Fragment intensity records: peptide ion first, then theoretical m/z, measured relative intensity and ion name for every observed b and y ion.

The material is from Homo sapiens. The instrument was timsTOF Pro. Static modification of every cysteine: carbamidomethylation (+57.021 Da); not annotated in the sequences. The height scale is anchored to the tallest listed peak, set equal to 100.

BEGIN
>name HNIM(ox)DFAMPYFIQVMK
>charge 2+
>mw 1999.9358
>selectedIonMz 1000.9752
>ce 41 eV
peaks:
252.1091; 100 [b_2],
278.1533; 97 [y_2],
505.2803; 52 [y_4],
627.2555; 87 [b_5],
976.4016; 39 [b_8],
1025.5488; 45 [y_8],
1156.5894; 68 [y_9]
END

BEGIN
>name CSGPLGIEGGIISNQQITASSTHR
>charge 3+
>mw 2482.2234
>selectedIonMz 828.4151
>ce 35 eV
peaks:
248.0699; 53 [b_2],
305.0914; 64 [b_3],
500.2576; 18 [y_4],
500.7621; 78 [y_9++],
515.2283; 29 [b_5],
572.2497; 55 [b_6],
587.2896; 48 [y_5],
658.3267; 20 [y_6],
665.3289; 76 [y_12++],
685.3338; 67 [b_7],
759.3744; 57 [y_7],
806.9237; 78 [y_15++],
814.3763; 44 [b_8],
835.4344; 36 [y_16++],
871.3978; 46 [b_9],
872.4584; 100 [y_8],
899.9557; 48 [y_17++],
928.4193; 38 [b_10],
956.4978; 41 [y_18++],
985.0085; 32 [y_19++],
1000.5170; 76 [y_9],
1090.0769; 49 [y_21++],
1118.5876; 67 [y_22++],
1128.5756; 25 [y_10],
1155.0631; 38 [b_23++],
1162.1036; 52 [y_23++],
1241.6195; 35 [b_13],
1242.6185; 22 [y_11]
END

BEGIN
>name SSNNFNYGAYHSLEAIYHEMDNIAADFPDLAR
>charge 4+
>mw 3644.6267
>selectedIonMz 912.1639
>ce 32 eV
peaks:
403.1572; 40 [b_4],
452.7298; 100 [y_8++],
474.2671; 69 [y_4],
550.2256; 60 [b_5],
571.3198; 95 [y_5],
718.3882; 53 [y_6],
833.4152; 25 [y_7],
904.4523; 48 [y_8],
975.4894; 46 [y_9],
1279.5375; 40 [b_22++]
END

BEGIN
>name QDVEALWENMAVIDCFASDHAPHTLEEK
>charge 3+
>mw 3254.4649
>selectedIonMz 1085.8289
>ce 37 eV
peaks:
472.2038; 35 [b_4],
543.2409; 62 [b_5],
656.3250; 16 [b_6],
853.4414; 56 [y_7],
1085.4899; 100 [b_9]
END

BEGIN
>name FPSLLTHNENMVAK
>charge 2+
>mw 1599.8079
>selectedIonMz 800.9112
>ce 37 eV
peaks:
218.1499; 58 [y_2],
332.1605; 25 [b_3],
445.2445; 28 [b_4],
558.3286; 49 [b_5],
562.3018; 98 [y_5],
659.3763; 51 [b_6],
691.3444; 42 [y_6],
796.4352; 29 [b_7],
805.3873; 33 [y_7],
910.4781; 32 [b_8],
942.4462; 100 [y_8],
1043.4939; 42 [y_9],
1156.5779; 12 [y_10],
1284.6041; 16 [b_11],
1383.6726; 33 [b_12]
END